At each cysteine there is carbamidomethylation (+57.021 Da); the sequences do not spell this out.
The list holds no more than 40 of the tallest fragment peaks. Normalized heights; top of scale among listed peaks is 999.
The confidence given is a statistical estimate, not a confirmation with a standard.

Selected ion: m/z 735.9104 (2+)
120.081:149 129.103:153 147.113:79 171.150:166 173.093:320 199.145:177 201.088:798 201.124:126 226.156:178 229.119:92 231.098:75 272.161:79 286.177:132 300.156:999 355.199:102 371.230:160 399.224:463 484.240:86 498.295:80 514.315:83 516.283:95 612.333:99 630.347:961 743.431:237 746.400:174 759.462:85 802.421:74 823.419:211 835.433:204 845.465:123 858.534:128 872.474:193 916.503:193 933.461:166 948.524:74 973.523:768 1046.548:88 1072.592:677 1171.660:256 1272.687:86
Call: AEVVVTEIPKEEK
Probability correct: 99%
Formula: C65H111N15O23; Precursor mass error: +5.8 ppm; Intensity explained: 78%; Protein: 60 kDa heat shock protein, mitochondrial (HSPD1, P10809); Position in protein: 542-554; Protein's organism: Homo sapiens; Observed mass: 1469.806 Da
Ions assigned:
120.081 149 unassigned
129.103 153 y1-H2O
147.113 79 y1
171.150 166 VV-CO internal
173.093 320 a2
199.145 177 VV internal
201.088 798 b2
201.124 126 VT internal
226.156 178 PK internal
229.119 92 EV internal
231.098 75 TE internal
272.161 79 a3
286.177 132 unassigned
300.156 999 b3
355.199 102 PKE internal
371.230 160 a4
399.224 463 b4
484.240 86 PKEE internal
498.295 80 b5
514.315 83 unassigned
516.283 95 unassigned
612.333 99 y5-H2O
630.347 961 y5
743.431 237 y6
746.400 174 unassigned
759.462 85 unassigned
802.421 74 unassigned
823.419 211 unassigned
835.433 204 unassigned
845.465 123 unassigned
858.534 128 unassigned
872.474 193 y7
916.503 193 unassigned
933.461 166 unassigned
948.524 74 unassigned
973.523 768 y8
1046.548 88 unassigned
1072.592 677 y9
1171.660 256 y10
1272.687 86 unassigned

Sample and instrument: Taxon: Homo sapiens. The experiment used HCD for fragmentation.